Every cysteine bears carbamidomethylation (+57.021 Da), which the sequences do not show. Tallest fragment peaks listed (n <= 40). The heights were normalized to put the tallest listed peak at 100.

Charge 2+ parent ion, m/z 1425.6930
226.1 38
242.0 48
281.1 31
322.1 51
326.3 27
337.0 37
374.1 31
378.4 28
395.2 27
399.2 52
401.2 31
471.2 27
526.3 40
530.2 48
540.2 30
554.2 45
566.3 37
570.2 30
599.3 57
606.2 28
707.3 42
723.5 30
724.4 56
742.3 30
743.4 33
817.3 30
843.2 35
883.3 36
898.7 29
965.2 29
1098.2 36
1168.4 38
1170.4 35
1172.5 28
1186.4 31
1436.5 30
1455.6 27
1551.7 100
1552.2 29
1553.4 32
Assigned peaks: 322.1: y2 +FR; 724.4: y6; 1551.7: y14; 883.3: y16^2 +TL; 242.0: b2 +IQ; 1186.4: b11; 1436.5: y13-H2O; 1168.4: b11-H2O; 1455.6: a14
Rank 1: IQVGDQAPEFTLPSQEGTEVSLSDFR
Probability: 0.60
Runners-up: none

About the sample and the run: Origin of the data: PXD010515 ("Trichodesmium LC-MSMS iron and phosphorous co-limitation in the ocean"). Organism(s): Trichodesmium erythraeum IMS101. Proteins were cut into peptides with trypsin. Mass spectrometer used: Orbitrap Fusion. Low-resolution MS/MS; allow 0.5 m/z on fragment masses.